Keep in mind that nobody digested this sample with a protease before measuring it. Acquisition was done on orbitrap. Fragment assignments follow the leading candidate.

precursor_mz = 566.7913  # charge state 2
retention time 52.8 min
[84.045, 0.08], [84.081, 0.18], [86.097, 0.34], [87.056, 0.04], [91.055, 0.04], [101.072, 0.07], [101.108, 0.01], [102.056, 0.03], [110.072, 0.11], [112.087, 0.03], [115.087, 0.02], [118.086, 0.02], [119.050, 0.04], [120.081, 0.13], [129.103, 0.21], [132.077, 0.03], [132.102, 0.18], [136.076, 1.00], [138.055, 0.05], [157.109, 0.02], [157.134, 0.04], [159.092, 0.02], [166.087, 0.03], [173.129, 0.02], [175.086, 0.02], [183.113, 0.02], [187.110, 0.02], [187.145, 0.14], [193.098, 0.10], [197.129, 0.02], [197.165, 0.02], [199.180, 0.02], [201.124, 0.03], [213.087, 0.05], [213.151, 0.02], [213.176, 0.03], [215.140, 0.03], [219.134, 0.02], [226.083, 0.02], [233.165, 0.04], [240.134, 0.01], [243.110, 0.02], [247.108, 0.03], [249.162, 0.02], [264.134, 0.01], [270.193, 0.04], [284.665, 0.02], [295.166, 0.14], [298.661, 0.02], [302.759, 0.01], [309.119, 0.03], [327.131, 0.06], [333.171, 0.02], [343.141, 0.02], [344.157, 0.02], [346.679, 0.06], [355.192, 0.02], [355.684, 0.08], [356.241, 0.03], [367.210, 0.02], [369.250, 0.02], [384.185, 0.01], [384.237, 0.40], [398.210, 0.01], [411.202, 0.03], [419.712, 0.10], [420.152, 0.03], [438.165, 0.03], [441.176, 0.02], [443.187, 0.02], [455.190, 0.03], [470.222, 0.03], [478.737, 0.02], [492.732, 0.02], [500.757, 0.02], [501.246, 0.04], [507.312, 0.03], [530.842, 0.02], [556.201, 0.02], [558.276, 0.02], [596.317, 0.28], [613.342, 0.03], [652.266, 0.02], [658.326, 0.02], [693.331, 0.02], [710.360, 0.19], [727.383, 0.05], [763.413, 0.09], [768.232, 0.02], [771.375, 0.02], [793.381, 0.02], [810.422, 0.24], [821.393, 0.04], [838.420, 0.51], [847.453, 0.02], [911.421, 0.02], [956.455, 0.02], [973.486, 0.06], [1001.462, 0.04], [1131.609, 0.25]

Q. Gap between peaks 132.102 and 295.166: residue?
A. Spacing 163.064 -> tyrosine (Y), residue mass 163.063.

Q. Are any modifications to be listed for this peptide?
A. No.

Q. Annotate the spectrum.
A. y1 +L = 132.102, y2 +Y = 295.166, b2 +RL = 270.193, b3 +N = 384.237, b5 +PD = 596.317, b5^2+ = 298.661, b6 +N = 710.360, b6^2+ = 355.684, b7 +Q = 838.420, b7^2+ = 419.712, b8^2+ +Y = 501.246, b3-NH3 = 367.210, b6-NH3 = 693.331, b6-H2O^2+ = 346.679, b7-NH3 = 821.393, b7-NH3^2+ = 411.202, b8-NH3^2+ = 492.732, a3 = 356.241, a7 = 810.422, prec-NH3^2+ = 558.276, int(PD) = 213.087, int(NQ) = 243.110, int(NPD) = 327.131, int(NPDN) = 441.176, int(PDNQ) = 455.190, Imm-Q-NH3 = 84.045, Imm-L/I = 86.097, Imm-N = 87.056, Imm-Q = 101.072, Imm-R-NH3 = 112.087, Imm-Y = 136.076

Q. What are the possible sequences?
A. {"RLNPDNQYL": "near certain"}

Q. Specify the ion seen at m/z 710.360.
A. At m/z 710.360 the ion is b6, which denotes the first 6 residues (RLNPDN), charge 1+.

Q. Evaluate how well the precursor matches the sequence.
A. The calculated m/z comes out at 566.7909, for an error of +0.7 ppm.

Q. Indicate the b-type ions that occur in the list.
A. b2, b3, b5, b6, b7 and b8.

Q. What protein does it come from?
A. Interferon-induced protein with tetratricopeptide repeats 2 (IFIT2, P09913), residues 203 to 211.